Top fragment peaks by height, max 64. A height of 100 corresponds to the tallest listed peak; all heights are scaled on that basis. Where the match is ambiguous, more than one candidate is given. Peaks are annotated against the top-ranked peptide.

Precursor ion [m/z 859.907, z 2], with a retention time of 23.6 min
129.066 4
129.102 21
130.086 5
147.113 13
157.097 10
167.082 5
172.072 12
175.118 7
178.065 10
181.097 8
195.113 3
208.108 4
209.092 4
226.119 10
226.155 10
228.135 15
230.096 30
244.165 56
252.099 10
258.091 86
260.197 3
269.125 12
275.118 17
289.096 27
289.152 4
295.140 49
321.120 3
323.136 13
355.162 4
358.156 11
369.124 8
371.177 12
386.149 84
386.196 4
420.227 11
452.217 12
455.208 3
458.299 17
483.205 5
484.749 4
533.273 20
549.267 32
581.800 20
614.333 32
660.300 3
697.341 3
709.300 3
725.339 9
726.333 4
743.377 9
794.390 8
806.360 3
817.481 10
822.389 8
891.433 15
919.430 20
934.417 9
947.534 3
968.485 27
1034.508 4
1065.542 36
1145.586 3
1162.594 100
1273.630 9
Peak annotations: y1 at 147.11, y2 at 244.17, y5 at 614.33, y6 at 743.38, y8 at 968.49, y8(2+) at 484.75, y9 at 1065.54, y9(2+) at 533.27, y10 at 1162.59, y10(2+) at 581.80, b1 at 172.07, b2 at 269.13, y1-H2O at 129.10, y1-NH3 at 130.09, y2-H2O at 226.16, y11-NH3 at 1273.63, b2-NH3 at 252.10, PQE internal at 355.16, PC[Carbamidomethyl]I internal at 371.18, PC[Carbamidomethyl]Q internal at 386.15, QPPP internal at 420.23, PPQE internal at 452.22, PC[Carbamidomethyl]QP internal at 483.21, PPPQE internal at 549.27, PPQEPC[Carbamidomethyl] internal at 709.30
Assignment: [Carbamyl]-QPC[Carbamidomethyl]QPPPQEPC[Carbamidomethyl]IPK - 0.99
Calculated monoisotopic mass: 1717.7916 Da; Bond coverage: 9 of 13; Measured neutral mass: 1717.799 Da; Residues whose order the peaks leave open: C3-Q4, P7-Q8, P10-I12

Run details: Organism: Homo sapiens. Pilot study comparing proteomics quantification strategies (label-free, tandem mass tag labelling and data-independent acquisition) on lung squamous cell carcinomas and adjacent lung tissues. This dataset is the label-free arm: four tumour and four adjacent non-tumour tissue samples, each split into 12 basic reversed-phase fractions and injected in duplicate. Cleaved with trypsin. Which fragmentation method? HCD.